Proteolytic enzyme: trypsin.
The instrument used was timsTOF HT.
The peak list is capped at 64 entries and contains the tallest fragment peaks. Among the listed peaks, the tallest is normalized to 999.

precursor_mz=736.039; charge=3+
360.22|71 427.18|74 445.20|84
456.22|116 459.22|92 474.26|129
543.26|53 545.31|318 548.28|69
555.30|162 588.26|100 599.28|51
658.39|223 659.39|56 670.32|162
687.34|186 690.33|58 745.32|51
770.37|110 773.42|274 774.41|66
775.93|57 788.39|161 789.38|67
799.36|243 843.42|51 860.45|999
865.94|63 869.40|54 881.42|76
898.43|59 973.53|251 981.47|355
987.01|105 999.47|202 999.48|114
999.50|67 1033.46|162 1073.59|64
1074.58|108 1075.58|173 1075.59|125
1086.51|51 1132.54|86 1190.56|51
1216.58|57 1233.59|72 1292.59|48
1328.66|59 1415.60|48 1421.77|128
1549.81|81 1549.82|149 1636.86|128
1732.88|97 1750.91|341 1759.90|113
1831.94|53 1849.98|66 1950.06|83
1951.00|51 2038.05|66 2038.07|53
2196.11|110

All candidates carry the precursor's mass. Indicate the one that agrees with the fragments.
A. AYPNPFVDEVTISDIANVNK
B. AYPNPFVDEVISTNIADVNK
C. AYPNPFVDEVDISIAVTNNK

It's A: AYPNPFVDEVTISDIANVNK. b and y ions that find a matching peak: 14 for A, 8 for B and 7 for C.

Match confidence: 99%
Peak labels:
- y8+, 860.45
- y5+, 545.31
- y7+, 773.42
- y9+, 973.53
- y6+, 658.39
- int(PFVDEV), 687.34
- int(PNPFVD), 670.32
- int(PNPFV), 555.30
- b9+, 1033.46
- y4+, 474.26
- y10+ M+1, 1075.59
- int(PNPF), 456.22
- y10+, 1074.58
- int(PFVD), 459.22
- b10+, 1132.54
- b11+, 1233.59
- y3+, 360.22
- b7+, 789.38
- b12-H2O+, 1328.66
- b6+, 690.33
- b5+, 543.26
- y8-NH3+, 843.42